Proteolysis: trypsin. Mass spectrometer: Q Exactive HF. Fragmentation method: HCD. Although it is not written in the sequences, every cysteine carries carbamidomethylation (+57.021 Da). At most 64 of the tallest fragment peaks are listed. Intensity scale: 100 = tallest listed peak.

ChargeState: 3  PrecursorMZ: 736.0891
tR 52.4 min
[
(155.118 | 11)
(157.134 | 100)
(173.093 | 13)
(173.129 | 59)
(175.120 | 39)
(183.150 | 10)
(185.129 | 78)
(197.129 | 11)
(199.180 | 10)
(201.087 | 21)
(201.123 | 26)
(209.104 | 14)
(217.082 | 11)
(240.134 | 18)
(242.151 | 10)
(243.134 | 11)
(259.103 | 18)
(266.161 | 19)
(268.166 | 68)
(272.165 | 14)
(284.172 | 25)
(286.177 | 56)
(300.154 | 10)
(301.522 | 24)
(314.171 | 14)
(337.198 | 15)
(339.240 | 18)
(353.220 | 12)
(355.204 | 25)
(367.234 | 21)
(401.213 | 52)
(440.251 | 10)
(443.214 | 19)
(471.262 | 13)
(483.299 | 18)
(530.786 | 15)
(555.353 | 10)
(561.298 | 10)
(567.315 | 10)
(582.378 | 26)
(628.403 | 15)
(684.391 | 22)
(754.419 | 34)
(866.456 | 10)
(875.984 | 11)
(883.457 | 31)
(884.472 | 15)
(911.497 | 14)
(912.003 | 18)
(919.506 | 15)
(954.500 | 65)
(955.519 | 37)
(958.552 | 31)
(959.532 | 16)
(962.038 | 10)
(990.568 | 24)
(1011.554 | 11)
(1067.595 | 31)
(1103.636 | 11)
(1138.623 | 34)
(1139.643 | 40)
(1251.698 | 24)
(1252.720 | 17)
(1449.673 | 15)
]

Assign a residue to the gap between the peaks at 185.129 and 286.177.
The observed gap, 101.048, agrees with the residue mass of threonine (T), 101.048.

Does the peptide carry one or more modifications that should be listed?
Negative.

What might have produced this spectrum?
ALTVAELEKLAIAEGDVKAHK (0.99)

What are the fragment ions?
- a2, 157.134
- int(AE-CO), 173.093
- int(TV-CO), 173.129
- b2, 185.129
- int(AE), 201.087
- int(TV), 201.123
- int(AH), 209.104
- y4^2+, 242.151
- int(EL), 243.134
- y2-H2O, 266.161
- b3-H2O, 268.166
- y2, 284.172
- b3, 286.177
- int(VAE), 300.154
- int(AEL), 314.171
- y3-H2O, 337.198
- y3, 355.204
- b4-H2O, 367.234
- int(AELE), 443.214
- y4, 483.299
- y11-NH3^2+, 561.298
- b6-H2O, 567.315
- y5, 582.378
- y7, 754.419
- y16^2+, 875.984
- y8, 883.457
- y17^2+, 911.497
- y17^2+ isotope, 912.003
- y9, 954.500
- b19^2+, 962.038
- y19^2+, 1011.554
- y10, 1067.595
- y11, 1138.623
- b11, 1139.643
- y12, 1251.698
- b12, 1252.720

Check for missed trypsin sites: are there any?
The count is 2, after K9 and K18.